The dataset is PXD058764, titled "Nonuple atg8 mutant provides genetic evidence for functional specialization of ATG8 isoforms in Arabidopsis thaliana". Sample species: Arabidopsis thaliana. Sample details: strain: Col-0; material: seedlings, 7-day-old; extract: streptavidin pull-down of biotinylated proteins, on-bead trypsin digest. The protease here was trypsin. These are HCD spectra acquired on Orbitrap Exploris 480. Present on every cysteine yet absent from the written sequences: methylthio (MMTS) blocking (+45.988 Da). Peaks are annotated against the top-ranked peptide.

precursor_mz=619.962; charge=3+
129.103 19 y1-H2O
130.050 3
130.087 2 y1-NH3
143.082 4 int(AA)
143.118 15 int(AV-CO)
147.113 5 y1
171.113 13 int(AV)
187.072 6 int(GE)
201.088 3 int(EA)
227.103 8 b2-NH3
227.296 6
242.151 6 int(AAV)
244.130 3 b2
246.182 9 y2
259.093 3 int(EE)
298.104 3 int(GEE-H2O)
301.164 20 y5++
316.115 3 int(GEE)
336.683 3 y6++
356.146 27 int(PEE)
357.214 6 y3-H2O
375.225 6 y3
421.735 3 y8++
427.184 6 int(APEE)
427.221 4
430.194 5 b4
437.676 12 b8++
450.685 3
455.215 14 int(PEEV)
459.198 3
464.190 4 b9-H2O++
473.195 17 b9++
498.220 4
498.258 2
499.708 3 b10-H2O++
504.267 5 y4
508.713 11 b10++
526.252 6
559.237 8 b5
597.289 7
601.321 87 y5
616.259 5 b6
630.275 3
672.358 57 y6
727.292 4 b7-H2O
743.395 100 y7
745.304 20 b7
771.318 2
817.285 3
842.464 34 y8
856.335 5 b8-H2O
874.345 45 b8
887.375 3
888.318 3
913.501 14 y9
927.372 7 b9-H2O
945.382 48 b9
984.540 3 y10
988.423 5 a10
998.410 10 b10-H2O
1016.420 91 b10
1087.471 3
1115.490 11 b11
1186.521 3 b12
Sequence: KDGEEGEEAAVAAPEEVK
Estimated probability: 0.99
Modifications: none; Molecular formula: C77H124N20O33; Explained intensity: 93%; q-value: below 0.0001; Organism: Arabidopsis thaliana; Neutral mass: 1856.864 Da